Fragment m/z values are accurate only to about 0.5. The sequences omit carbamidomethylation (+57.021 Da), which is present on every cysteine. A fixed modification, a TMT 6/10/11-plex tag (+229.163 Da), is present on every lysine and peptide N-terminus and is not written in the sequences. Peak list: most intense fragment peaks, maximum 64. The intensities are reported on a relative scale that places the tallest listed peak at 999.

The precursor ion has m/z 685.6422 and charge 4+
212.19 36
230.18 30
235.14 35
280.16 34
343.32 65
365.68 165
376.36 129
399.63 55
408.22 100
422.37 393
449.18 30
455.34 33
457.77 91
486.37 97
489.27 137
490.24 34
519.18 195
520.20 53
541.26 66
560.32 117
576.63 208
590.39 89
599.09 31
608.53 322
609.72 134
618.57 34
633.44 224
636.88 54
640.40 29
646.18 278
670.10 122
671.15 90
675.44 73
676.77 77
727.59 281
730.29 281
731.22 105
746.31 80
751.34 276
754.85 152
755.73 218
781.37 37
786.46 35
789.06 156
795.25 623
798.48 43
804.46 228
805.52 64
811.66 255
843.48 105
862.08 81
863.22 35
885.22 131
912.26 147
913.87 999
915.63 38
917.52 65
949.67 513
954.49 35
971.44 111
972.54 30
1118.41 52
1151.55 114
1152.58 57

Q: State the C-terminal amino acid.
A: Lysine (K)

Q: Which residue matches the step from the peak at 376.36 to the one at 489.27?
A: For a gap of 112.91, the match is leucine or isoleucine (L/I), with residue mass 113.08.

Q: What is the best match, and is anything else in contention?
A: ECPNIAGFIKPHIDEALK
P(correct): 0.99
Alternatives: none close

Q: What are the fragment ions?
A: {"b4^2": 365.68, "y1": 376.36, "b5^2": 422.37, "b6^2": 457.77, "b7^2": 486.37, "y2": 489.27, "y2 iso1": 490.24, "b2": 519.18, "b2 iso1": 520.20, "y3": 560.32, "y11^3": 590.39, "b12^3": 608.53, "b13^3": 646.18, "b15^3": 727.59, "b4": 730.29, "b4 iso1": 731.22, "b16^3": 751.34, "y9^2": 754.85, "b10^2": 795.25, "y5": 804.46, "y5 iso1": 805.52, "y10^2": 811.66, "b11^2 or b5": 843.48, "y11^2": 885.22, "b12^2": 912.26, "y12^2": 913.87, "y6": 917.52, "b7-NH3": 954.49, "b7": 971.44, "b7 iso1": 972.54, "b8": 1118.41, "y8": 1151.55, "y8 iso1": 1152.58}

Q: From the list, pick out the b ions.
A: b2, b4, b5, b6, b7, b8, b10, b12, b13, b15 and b16.

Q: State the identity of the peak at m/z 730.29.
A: The annotation at m/z 730.29 is b4, which stands for the first 4 residues (ECPN), charge 1+.

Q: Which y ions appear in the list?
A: y1, y2, y3, y5, y6, y8, y9, y10, y11 and y12.